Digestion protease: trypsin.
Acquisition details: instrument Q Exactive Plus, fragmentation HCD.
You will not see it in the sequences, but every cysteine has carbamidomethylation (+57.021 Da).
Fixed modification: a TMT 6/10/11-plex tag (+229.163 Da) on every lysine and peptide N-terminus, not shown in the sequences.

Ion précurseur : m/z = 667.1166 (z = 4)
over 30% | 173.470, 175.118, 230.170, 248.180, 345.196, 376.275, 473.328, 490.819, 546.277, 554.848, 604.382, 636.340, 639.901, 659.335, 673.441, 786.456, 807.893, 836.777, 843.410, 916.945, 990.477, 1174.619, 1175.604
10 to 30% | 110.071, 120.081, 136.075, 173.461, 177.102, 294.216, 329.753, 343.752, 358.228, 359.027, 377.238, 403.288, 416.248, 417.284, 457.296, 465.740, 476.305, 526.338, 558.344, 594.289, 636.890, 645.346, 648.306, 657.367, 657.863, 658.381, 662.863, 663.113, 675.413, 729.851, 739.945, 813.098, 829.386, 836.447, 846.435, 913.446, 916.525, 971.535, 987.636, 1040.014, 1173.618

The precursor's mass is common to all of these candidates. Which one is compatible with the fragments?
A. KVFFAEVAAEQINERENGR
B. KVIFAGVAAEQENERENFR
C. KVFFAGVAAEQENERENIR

Chosen: C (KVFFAGVAAEQENERENIR). Tally of matched b and y ions: 11 for A, 5 for B and 19 for C.

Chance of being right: 0.99
Marked peaks: F immonium 120.081, y1 175.118, cleaved tag 230.170, b1²⁺ 294.216, b2²⁺ 343.752, b3²⁺ 417.284, y7²⁺ 465.740, b4²⁺ 490.819, b5²⁺ 526.338, b6²⁺ 554.848, y9²⁺ 594.289, b7²⁺ 604.382, b8²⁺ 639.901, p-NH3⁴⁺ 662.863, p-NH3⁴⁺ isotope 663.113, b9²⁺ 675.413, y12²⁺ 729.851, b10²⁺ 739.945, y14²⁺ 807.893, y15²⁺ 843.410, y7-NH3 913.446, y16²⁺ 916.945, y17²⁺ 990.477, y18²⁺ 1040.014